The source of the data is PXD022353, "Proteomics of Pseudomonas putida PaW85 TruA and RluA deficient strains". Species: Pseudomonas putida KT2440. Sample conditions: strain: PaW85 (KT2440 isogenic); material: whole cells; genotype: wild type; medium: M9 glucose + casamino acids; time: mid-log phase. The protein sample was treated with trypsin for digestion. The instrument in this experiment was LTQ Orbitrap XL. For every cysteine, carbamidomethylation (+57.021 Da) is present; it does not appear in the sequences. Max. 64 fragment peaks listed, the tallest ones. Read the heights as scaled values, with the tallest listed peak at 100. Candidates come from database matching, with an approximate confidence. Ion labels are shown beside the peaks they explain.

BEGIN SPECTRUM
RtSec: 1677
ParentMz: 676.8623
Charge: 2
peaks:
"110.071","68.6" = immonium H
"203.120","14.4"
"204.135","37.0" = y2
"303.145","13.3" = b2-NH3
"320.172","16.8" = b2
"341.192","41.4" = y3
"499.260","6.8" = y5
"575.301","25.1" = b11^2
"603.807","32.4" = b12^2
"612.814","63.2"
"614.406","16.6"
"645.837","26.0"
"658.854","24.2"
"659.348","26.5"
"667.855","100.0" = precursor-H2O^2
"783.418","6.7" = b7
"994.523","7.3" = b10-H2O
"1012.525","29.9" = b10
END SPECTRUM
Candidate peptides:
  YRHGVAVAGTHGK - confident, 99%
Modifications: none
Matched intensity: 69%
Backbone bonds with an ion: 6 of 12
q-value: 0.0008
Organism: Pseudomonas putida
Neutral mass: 1351.710 Da